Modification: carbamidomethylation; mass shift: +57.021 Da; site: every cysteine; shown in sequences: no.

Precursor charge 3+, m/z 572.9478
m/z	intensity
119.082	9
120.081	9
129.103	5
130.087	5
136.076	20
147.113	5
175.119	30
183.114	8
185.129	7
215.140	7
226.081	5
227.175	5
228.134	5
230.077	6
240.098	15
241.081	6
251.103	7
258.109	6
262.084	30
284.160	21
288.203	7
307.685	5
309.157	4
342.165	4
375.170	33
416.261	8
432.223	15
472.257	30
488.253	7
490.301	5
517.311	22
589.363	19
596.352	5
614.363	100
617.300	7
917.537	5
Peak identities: 175.119 y1, 288.203 y2, 416.261 y3, 517.311 y4, 614.363 y5, 307.685 y5^2+, 262.084 b2, 375.170 b3, 488.253 b4, 617.300 b5, 596.352 y5-H2O, 227.175 int(LL), 230.077 int(ND), 240.098 int(EQ-H2O), 258.109 int(EQ)
Possible identities: {"TCLLEQENDPTQLR": "99%"}
Monoisotopic mass: 1715.8148 Da; Intensity explained: 59%; Cleavages seen: 9 of 13

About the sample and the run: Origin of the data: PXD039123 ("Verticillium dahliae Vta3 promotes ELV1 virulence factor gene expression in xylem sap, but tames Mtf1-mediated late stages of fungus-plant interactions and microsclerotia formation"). Organism(s): Verticillium dahliae JR2. Sample details: strain: JR2; material: mycelium; medium: potato dextrose medium; time: 5 days growth; extract: GFP-Trap pull-down eluate. The proteins had been digested by trypsin. MS used: Q Exactive HF. Peaks come from MaxQuant's processed lists, in which most multiply charged fragments are given as 1+.